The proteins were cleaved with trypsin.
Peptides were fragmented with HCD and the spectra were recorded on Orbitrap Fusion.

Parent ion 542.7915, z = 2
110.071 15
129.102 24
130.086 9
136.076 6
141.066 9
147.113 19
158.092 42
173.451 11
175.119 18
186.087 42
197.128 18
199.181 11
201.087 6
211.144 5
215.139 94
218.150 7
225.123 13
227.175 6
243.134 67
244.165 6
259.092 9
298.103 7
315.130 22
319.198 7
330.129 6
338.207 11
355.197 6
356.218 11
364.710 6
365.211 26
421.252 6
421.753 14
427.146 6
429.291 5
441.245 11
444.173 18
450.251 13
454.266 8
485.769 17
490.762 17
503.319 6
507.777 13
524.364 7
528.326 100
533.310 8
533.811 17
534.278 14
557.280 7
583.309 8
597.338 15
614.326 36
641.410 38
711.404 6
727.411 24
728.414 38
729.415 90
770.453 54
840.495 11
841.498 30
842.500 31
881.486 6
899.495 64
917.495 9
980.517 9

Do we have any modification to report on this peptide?
No, nothing to report.

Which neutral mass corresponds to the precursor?
Evaluating 2 × (m/z − 1.00728) gives 1083.568 Da.

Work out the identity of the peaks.
y1 +R: 175.119
y4 +PQK: 528.326
y5 +L: 641.410
y6 +E: 770.453
y7 +E: 899.495
y7 2+: 450.251
y8 2+ +A: 485.769
b2 +NA: 186.087
b3 +E: 315.130
b4 +E: 444.173
y7-H2O: 881.486
y7-H2O 2+: 441.245
b3-NH3: 298.103
b4-NH3: 427.146
a2: 158.092
precursor-NH3 2+: 534.278
int AEE: 330.129

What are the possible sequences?
NAEELPQKR
Estimated probability: 0.99

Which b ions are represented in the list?
b2, b3 and b4.

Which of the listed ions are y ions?
y1, y4, y5, y6, y7 and y8.

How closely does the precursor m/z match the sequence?
Error in ppm: +1.1 (calculated m/z 542.7909).